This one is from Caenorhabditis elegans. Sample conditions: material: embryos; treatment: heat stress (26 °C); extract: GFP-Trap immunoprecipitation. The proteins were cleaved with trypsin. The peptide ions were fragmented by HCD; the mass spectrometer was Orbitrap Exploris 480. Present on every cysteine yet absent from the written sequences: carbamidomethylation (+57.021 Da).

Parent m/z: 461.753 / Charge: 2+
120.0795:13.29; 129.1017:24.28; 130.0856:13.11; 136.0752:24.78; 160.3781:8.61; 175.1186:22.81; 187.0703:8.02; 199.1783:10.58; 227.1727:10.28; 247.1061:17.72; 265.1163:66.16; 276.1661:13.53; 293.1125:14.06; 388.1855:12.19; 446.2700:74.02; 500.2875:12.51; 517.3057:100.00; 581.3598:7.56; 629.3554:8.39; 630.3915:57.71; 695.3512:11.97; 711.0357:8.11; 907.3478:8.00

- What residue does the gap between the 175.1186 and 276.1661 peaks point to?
  Taking the difference yields 101.0475, in agreement with threonine (T), residue mass 101.0477.

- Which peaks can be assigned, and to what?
  - 175.1186: y1
- 276.1661: y2
- 446.2700: y4
- 517.3057: y5
- 630.3915: y6
- 293.1125: b2
- 388.1855: b3-H2O
- 265.1163: a2
- 136.0752: imm. Y

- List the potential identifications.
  {"EYLAGITR": "secure"}